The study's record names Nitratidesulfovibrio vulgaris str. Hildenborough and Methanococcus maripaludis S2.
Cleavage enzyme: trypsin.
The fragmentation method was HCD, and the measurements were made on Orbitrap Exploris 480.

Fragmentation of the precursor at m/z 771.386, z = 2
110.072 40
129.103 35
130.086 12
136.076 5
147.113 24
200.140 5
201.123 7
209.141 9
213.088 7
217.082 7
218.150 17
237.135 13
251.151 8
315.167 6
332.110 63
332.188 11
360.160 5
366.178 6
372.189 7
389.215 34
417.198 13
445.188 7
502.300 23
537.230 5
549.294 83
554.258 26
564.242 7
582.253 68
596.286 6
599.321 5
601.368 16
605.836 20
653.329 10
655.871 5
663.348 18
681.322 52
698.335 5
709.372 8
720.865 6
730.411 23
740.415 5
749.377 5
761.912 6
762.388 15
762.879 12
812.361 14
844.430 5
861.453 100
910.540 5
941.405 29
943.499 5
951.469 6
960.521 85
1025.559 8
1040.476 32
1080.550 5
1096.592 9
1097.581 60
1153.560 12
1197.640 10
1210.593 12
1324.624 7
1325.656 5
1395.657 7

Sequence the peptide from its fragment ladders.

Precursor: m/z 771.386; charge: 2+; neutral mass: 1540.757 Da.

y ions in order from the C-terminus, measured from water plus a proton (19.018):
y1 147.113: +128.095 = K
y2 218.150: +71.037 = A
y4 389.215: +171.065 = a gap that fits G + N (order open)
y5 502.300: +113.085 = L/I
y6 601.368: +99.068 = V
y7 730.411: +129.043 = E
y8 861.453: +131.042 = M
y9 960.521: +99.068 = V
y10 1097.581: +137.060 = H
From the last y ion to the intact peptide (MH+): 444.18 = an unread stretch

We read the b series from the N-terminus, starting from a proton (1.007):
b2 217.082: +216.075 = a gap that fits C + L/I, or D + T, or E + S (order open)
b3 332.110: +115.028 = D
b5 582.253: +250.143 = a gap that fits H + L/I (order open)
b6 681.322: +99.069 = V
b7 812.361: +131.039 = M
b8 941.405: +129.044 = E
b9 1040.476: +99.071 = V
b10 1153.560: +113.084 = L/I
b12 1324.624: +171.064 = a gap that fits G + N (order open)
b13 1395.657: +71.033 = A
Beyond the last b ion, up to the whole peptide (MH+, less water): 128.10 = K

b 332.110 plus y 1097.581 differs from the neutral mass plus two protons by 113.08 = L/I

So far the sequence reads {216.075}DLHVMEVL{171.064}AK, with masses in place of the unread parts. Leu and Ile weigh the same, so both are written L.

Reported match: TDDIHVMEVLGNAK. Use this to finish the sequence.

216.075 Da is TD, whose residues add up to 216.075.
171.064 Da is GN, whose residues add up to 171.064.
Whole peptide: calculated 1540.756 Da, measured 1540.757.

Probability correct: 99%
Peak annotations: 110.072 (immonium H), 129.103 (y1-H2O+), 130.086 (y1-NH3+), 147.113 (y1+), 200.140 (y2-H2O+), 201.123 (y2-NH3+), 209.141 (int(HV-CO)), 217.082 (b2+), 218.150 (y2+), 237.135 (int(HV)), 251.151 (int(IH)), 315.167 (y3-NH3+), 332.110 (b3+), 360.160 (int(VME)), 366.178 (int(DIH)), 372.189 (y4-NH3+), 389.215 (y4+), 502.300 (y5+), 549.294 (y10++), 554.258 (a5+), 564.242 (b5-H2O+), 582.253 (b5+), 601.368 (y6+), 605.836 (y11++), 653.329 (a6+), 663.348 (y12++), 681.322 (b6+), 698.335 (b13++), 720.865 (y13++), 730.411 (y7+), 762.388 (p-H2O++), 762.879 (p-NH3++), 812.361 (b7+), 844.430 (y8-NH3+), 861.453 (y8+), 941.405 (b8+), 943.499 (y9-NH3+), 960.521 (y9+), 1040.476 (b9+), 1080.550 (y10-NH3+), 1097.581 (y10+), 1153.560 (b10+), 1324.624 (b12+), 1395.657 (b13+)